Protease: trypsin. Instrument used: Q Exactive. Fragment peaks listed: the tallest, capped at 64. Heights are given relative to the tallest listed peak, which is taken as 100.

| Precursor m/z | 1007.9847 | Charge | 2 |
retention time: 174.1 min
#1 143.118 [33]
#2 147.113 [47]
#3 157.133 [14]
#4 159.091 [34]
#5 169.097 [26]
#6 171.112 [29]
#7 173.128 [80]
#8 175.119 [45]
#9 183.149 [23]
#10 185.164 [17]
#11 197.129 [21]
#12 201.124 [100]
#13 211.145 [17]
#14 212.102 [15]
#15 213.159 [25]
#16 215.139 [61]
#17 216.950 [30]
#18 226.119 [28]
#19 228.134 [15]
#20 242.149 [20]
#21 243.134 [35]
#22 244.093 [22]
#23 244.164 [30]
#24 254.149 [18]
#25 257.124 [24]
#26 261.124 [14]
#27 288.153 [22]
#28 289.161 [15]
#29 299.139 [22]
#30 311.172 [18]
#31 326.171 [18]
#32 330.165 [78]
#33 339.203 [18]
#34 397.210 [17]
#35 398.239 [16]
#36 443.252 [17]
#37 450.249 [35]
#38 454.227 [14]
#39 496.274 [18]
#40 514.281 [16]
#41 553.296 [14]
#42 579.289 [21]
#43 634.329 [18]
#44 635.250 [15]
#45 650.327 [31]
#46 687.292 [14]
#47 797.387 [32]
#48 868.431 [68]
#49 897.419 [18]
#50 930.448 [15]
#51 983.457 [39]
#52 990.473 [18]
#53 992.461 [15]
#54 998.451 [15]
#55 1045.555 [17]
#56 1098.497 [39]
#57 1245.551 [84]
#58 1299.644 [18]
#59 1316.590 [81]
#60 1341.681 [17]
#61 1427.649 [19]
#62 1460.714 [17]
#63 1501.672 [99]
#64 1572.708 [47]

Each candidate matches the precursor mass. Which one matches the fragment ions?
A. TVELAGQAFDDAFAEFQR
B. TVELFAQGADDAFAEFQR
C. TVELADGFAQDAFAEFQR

Answer: A
The b and y ions that match come to 15 for A, 12 for B and 13 for C.

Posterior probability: 90%
Fragment assignments:
| m/z | ion |
|---|---|
| 173.128 | a2 |
| 175.119 | y1 |
| 201.124 | b2 |
| 215.139 | internal EL-CO |
| 242.149 | internal LAG |
| 243.134 | internal EL |
| 257.124 | internal AGQ |
| 330.165 | b3 |
| 443.252 | b4 |
| 450.249 | y3 |
| 496.274 | b5-H2O |
| 514.281 | b5 |
| 553.296 | b6-H2O |
| 579.289 | y4 |
| 650.327 | y5 |
| 797.387 | y6 |
| 868.431 | y7 |
| 983.457 | y8 |
| 1245.551 | y10 |
| 1316.590 | y11 |
| 1501.672 | y13 |
| 1572.708 | y14 |